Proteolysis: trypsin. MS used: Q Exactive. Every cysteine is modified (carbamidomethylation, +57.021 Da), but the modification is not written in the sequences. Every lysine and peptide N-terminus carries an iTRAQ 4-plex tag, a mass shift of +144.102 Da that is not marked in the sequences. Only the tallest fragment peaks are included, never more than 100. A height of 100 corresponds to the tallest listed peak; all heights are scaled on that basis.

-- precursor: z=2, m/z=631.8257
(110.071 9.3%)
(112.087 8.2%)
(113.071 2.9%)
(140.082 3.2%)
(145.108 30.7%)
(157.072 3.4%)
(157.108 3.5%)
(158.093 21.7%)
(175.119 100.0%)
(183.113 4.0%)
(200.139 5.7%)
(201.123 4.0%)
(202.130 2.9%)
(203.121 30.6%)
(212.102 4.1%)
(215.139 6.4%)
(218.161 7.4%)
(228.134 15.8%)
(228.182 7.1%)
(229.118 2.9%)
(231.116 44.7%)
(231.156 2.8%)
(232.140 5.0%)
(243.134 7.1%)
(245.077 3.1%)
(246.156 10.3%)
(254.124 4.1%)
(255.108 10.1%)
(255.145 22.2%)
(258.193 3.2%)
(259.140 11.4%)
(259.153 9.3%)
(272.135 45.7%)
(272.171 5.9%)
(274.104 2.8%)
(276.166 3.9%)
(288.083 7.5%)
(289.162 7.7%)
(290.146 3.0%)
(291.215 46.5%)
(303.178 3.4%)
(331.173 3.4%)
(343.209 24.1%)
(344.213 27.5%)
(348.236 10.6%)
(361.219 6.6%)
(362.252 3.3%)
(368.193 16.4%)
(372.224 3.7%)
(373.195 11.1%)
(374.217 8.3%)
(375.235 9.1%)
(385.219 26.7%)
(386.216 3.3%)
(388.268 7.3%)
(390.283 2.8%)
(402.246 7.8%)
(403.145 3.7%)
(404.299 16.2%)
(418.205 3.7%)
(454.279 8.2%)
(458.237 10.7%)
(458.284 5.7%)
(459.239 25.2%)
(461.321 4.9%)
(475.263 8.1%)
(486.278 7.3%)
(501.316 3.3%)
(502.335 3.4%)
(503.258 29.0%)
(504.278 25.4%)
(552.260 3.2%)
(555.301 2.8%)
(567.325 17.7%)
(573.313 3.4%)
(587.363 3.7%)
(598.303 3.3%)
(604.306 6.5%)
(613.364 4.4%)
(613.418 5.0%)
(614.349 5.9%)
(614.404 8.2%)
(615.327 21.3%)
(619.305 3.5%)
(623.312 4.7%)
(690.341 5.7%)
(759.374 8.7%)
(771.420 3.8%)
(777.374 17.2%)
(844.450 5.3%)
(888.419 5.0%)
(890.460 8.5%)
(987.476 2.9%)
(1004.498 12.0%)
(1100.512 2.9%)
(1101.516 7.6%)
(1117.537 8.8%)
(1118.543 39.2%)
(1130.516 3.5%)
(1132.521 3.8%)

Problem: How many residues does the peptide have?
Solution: Residue count: 10.

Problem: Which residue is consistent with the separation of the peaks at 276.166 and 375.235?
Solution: Peak-to-peak difference 99.069; matches valine (V), residue mass 99.068.

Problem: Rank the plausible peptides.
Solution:
- NNLSADEVTR: confident, 99%

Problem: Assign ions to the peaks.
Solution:
175.119,y(1)
276.166,y(2)
375.235,y(3)
504.278,y(4)
619.305,y(5)
690.341,y(6)
777.374,y(7)
890.460,y(8)
1004.498,y(9)
259.153,b(1)
373.195,b(2)
486.278,b(3)
573.313,b(4)
759.374,b(6)
888.419,b(7)
157.108,y(1)-H2O
158.093,y(1)-NH3
259.140,y(2)-NH3
555.301,b(4)-H2O
231.156,a(1)
458.284,a(3)
623.312,parent-NH3^2
274.104,int(SAD)
403.145,int(SADE)
112.087,Imm-R-NH3
145.108,whole tag